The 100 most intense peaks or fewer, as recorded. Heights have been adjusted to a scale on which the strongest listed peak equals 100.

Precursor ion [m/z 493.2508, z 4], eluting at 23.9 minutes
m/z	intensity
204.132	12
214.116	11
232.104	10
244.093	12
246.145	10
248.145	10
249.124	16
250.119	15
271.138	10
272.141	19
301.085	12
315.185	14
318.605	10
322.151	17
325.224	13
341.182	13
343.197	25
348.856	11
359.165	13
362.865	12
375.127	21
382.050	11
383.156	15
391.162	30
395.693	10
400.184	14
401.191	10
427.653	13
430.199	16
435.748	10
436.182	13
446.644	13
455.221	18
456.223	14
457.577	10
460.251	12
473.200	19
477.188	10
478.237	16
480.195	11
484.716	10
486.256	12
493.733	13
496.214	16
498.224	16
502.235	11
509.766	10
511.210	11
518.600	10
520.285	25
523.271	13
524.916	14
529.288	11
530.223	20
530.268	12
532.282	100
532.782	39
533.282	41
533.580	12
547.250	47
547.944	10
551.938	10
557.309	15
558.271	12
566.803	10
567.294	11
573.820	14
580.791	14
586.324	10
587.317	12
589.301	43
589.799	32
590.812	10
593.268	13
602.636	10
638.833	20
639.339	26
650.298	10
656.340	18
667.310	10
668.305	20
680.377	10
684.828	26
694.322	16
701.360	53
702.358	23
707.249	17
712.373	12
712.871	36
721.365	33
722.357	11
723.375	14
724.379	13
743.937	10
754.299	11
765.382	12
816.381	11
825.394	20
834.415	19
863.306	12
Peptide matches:
  FGVNEFVNPKDHDKPVQ: 0.99
Chemical formula: C89H132N24O27 | Calculated mass: 1968.9694 Da | Error: +2.4 ppm | Intensity explained: 41% | Bonds covered: 9 of 16 | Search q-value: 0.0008 | Neutral mass: 1968.974 Da | Cleavage: one end was not made by the enzyme
Ion assignments:
y2	246.15
y3	343.20
y5	586.32
y6	723.38
y9²⁺	532.28
y10²⁺	589.30
y11²⁺	638.83
y12²⁺	712.37
b5	547.25
b6	694.32
b10²⁺	566.80
y9-H2O²⁺	523.27
y10-NH3²⁺	580.79
y14-NH3²⁺	825.39
b5-NH3	530.22
b10-NH3²⁺	558.27
int(GVN)	271.14
int(KPV)	325.22
int(PKD)	341.18
int(NEF)	391.16
int(GVNE)	400.18
int(PKDH)	478.24
int(KDHD)	496.21
int(PKDHD)	593.27
int(PKDHDK)	721.37
y9²⁺ M+1	532.78
y9²⁺ M+2	533.28
y10²⁺ M+1	589.80
y11²⁺ M+1	639.34
y6 M+1	724.38

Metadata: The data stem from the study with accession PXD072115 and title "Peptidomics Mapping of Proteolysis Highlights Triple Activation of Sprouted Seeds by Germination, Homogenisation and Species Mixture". The instrument was timsTOF Pro.